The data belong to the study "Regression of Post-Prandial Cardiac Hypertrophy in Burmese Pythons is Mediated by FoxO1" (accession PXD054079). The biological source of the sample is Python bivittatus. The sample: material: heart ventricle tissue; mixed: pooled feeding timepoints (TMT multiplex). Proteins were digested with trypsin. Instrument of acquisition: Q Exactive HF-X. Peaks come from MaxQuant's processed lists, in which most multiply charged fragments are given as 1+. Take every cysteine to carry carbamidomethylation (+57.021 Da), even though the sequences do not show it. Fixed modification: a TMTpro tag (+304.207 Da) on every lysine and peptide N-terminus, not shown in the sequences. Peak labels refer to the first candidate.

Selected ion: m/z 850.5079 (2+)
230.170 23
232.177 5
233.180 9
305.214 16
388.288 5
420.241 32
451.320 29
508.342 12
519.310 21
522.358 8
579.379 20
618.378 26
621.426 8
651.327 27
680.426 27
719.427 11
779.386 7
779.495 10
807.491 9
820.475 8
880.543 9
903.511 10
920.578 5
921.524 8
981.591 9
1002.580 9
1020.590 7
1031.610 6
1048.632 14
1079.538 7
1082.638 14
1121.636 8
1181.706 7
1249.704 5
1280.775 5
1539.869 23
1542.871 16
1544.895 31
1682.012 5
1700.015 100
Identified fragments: 451.320 y1 +K, 522.358 y2 +A, 579.379 y3 +G, 680.426 y4 +T, 779.495 y5 +V, 880.543 y6 +T, 981.591 y7 +T, 1082.638 y8 +T, 1181.706 y9 +V, 1280.775 y10 +V, 420.241 b1 +D, 519.310 b2 +V, 618.378 b3 +V, 719.427 b4 +T, 820.475 b5 +T, 921.524 b6 +T, 1020.590 b7 +V, 1121.636 b8 +T, 1249.704 b10 +GA, 903.511 b6-H2O, 1002.580 b7-H2O, 1700.015 precursor, 305.214 tag ion
Sequences that fit:
1. DVVTTTVTGAK	0.99
PTMs: only the fixed ones; Theoretical neutral mass: 1699.0013 Da; Precursor error: -0.0 ppm; Explained intensity: 65%; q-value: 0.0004; Protein match: Perilipin (PLIN2, A0A9F2QW37); Protein's organism: Python bivittatus